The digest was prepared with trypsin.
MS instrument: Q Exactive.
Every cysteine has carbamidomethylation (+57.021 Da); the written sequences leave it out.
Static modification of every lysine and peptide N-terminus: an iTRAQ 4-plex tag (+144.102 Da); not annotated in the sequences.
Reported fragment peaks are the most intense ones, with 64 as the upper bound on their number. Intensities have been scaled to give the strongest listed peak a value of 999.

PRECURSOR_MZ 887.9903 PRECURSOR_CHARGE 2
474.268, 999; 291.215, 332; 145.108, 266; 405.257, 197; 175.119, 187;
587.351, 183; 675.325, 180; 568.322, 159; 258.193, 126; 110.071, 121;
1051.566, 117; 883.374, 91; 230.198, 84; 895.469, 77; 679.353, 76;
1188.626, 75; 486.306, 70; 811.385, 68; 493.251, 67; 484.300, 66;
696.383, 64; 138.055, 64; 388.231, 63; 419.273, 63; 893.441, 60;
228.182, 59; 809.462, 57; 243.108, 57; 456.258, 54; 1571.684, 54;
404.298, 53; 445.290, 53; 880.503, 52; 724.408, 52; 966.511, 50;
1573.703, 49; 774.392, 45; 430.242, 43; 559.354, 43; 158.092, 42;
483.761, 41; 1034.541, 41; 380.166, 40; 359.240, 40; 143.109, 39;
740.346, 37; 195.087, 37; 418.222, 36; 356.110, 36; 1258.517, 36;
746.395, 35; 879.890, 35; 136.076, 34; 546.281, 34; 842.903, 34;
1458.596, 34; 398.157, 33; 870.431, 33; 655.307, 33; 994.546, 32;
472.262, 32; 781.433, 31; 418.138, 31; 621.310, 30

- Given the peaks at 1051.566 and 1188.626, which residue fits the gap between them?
  The observed gap, 137.060, agrees with the residue mass of histidine (H), 137.059.

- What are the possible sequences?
  LTDIHGNALQYNK - 99%

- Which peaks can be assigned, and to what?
  b3 at 474.268, y1 at 291.215, intact tag at 145.108, y2 at 405.257, b4 at 587.351, y3 at 568.322, b1 at 258.193, imm H at 110.071, y8 at 1051.566, a1 at 230.198, b7 at 895.469, y4-NH3 at 679.353, y9 at 1188.626, y4 at 696.383, y2-NH3 at 388.231, y5 at 809.462, internal GNA at 243.108, b3-H2O at 456.258, y6 at 880.503, b5 at 724.408, b8 at 966.511, a4 at 559.354, b8++ at 483.761, y8-NH3 at 1034.541, internal HGNA at 380.166, b2 at 359.240, internal HG at 195.087, imm Y at 136.076, y7 at 994.546, b6 at 781.433

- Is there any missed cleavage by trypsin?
  Missed sites: 0.